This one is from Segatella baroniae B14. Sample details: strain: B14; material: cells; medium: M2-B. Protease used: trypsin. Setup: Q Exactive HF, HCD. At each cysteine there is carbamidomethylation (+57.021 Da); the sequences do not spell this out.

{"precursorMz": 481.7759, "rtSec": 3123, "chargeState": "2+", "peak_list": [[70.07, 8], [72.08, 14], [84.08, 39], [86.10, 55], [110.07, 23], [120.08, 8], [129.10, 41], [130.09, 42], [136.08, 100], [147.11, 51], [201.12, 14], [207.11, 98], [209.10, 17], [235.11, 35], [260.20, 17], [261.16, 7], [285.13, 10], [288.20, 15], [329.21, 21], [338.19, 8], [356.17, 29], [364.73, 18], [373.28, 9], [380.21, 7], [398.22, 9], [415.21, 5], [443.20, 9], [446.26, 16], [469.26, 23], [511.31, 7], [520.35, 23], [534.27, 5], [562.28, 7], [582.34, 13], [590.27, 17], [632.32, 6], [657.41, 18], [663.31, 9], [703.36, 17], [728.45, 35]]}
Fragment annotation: 147.11 -> y1 +K | 260.20 -> y2 +L | 373.28 -> y3 +L | 520.35 -> y4 +F | 657.41 -> y5 +H | 329.21 -> y5++ | 728.45 -> y6 +A | 364.73 -> y6++ | 446.26 -> y7++ +Y | 235.11 -> b2 +AY | 443.20 -> b4 +AH | 590.27 -> b5 +F | 703.36 -> b6 +L | 129.10 -> y1-H2O | 130.09 -> y1-NH3 | 207.11 -> a2 | 415.21 -> a4 | 562.28 -> a5 | 209.10 -> int(AH) | 261.16 -> int(FL) | 285.13 -> int(HF) | 356.17 -> int(AHF) | 398.22 -> int(HFL) | 469.26 -> int(AHFL) | 511.31 -> int(HFLL) | 84.08 -> immonium K-NH3 | 86.10 -> immonium L/I | 110.07 -> immonium H | 120.08 -> immonium F | 136.08 -> immonium Y
Match: AYAHFLLK
Probability: 0.99
Modified residues: none
Molecular formula: C48H71N11O10
Mass error: -1.3 ppm
Matched intensity: 89%
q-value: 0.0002
Stretches of unproven order: none